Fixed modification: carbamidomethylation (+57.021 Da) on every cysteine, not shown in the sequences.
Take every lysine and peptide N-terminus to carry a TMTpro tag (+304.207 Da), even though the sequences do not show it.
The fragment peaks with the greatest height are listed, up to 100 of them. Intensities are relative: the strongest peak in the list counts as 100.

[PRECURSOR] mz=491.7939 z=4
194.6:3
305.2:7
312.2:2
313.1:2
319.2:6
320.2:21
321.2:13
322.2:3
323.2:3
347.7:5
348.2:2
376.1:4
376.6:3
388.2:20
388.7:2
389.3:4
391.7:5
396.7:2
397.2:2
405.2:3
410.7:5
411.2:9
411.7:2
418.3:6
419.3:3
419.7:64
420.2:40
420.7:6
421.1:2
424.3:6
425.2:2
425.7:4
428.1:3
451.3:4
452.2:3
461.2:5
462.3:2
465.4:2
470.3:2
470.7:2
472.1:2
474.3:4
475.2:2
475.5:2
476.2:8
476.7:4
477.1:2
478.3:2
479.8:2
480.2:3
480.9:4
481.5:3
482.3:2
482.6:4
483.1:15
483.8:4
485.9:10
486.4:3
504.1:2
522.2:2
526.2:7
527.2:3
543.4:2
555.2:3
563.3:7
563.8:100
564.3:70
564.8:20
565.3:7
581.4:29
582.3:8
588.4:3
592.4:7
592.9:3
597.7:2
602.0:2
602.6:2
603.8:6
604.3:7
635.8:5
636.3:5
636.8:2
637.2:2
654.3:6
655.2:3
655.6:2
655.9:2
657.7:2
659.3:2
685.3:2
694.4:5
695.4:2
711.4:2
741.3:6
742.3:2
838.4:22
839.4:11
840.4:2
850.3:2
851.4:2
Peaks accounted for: y2 312.2 | y3 411.2 | y4 526.2 | y5 654.3 | y6 741.3 | y7 838.4 | y7 2+ 419.7 | b1 418.3 | b2 581.4 | b3 694.4 | b4 2+ 563.8 | y4 13C 527.2 | b2 13C 582.3 | y5 13C 655.2 | b3 13C 695.4 | y6 13C 742.3 | y7 13C 839.4
What it could be:
1. LYLKPSQDVHR, probability 99%
Monoisotopic mass: 1963.1500 Da
Precursor error: -1.8 ppm
Backbone bonds with an ion: 9 of 10
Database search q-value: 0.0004
Protein's organism: Homo sapiens
Stretches of unproven order: H10-R11

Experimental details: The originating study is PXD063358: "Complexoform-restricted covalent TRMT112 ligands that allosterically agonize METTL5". Sample source (organism): Homo sapiens. Sample conditions: strain: Ramos; material: cells; extract: streptavidin enrichment of probe-labelled proteins (protein-directed ABPP); method: TMT multiplex, MS3, Orbitrap; multiplexed conditions: DMSO or competitors FWG-1A, FWG-1B, FWG-2A, FWG-2B (50 µM, 3 h) followed by alkyne probes FWG-3A, FWG-3B, FWG-4A, FWG-4B (10 µM, 1 h); fraction: 10. Proteolytic enzyme: trypsin. Fragmentation used: CID. Low-resolution MS/MS; allow 0.5 m/z on fragment masses.